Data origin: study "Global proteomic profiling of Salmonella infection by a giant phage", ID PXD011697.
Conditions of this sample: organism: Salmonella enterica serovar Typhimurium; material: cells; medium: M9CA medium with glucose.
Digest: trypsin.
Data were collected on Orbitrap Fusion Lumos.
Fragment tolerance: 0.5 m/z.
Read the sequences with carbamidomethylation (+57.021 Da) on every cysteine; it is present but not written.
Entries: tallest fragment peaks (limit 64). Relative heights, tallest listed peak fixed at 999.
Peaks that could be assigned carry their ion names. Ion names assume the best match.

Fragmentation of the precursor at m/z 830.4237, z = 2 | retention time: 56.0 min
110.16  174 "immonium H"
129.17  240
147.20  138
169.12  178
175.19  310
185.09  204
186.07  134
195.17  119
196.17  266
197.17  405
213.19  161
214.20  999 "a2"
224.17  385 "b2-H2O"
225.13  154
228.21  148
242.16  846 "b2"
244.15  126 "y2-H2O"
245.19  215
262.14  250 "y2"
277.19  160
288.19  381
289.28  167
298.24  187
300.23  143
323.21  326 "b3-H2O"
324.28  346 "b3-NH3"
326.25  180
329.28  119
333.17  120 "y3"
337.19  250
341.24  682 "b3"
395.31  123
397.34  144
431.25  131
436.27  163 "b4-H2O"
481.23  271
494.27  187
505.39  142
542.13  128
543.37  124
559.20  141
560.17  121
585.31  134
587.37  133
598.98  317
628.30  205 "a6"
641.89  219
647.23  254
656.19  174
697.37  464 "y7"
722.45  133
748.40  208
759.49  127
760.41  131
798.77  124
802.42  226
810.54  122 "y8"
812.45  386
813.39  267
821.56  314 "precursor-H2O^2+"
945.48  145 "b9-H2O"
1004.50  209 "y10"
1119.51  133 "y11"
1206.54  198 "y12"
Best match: QLVLSDGHLHGGLANE
Est. probability: 99%
Elemental formula: C71H114N22O24 | Theoretical neutral mass: 1658.8376 Da | Bonds covered: 9 of 15 | Precursor neutral mass: 1658.833 Da | Order taken from the database: Q1-L2, G7-H8, H10-L13, N15-E16